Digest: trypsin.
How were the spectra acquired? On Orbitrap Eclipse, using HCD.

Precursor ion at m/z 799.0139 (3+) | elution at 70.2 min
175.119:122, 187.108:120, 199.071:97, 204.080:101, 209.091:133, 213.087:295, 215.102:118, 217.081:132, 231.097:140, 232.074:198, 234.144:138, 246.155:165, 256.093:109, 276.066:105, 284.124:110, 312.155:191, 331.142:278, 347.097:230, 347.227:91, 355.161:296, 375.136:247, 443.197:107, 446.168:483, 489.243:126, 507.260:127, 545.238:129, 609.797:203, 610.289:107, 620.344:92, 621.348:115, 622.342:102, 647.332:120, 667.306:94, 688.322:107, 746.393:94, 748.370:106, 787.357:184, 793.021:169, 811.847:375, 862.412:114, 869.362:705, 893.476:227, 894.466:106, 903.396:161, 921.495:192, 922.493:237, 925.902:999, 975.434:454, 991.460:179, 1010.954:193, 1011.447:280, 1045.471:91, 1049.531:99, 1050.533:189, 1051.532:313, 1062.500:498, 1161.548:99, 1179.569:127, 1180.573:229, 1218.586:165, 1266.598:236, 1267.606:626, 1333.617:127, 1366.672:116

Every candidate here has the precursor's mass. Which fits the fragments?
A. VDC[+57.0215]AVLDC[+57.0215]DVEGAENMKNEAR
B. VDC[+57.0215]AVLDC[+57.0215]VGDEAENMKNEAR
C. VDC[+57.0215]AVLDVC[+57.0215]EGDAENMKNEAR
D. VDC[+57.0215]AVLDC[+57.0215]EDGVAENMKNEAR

D

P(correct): 0.99
Fragment ions: y1 = 175.12, a2 = 187.11, internal C[+57.0215]A-CO = 204.08, b2 = 215.10, internal C[+57.0215]A = 232.07, y2 = 246.16, internal DC[+57.0215] = 276.07, internal C[+57.0215]AV = 331.14, b3 = 375.14, b4 = 446.17, y4 = 489.24, b5 = 545.24, y11++ = 609.80, y12++ = 667.31, y6 = 748.37, y14++ = 811.85, y7 = 862.41, y15++ = 869.36, y16++ = 925.90, y17++ = 975.43, y8 = 991.46, y18++ = 1010.95, y18++ isotope = 1011.45, y9-NH3 = 1045.47, y9 = 1062.50, y11 = 1218.59, y12 = 1333.62
Likely co-fragmented peptide: ETVSEESNVLC[+57.0215]LSK (2+), giving b2 = 231.10, y2 = 234.14, y3 = 347.23, y4 = 507.26, y5 = 620.34, y9 = 1049.53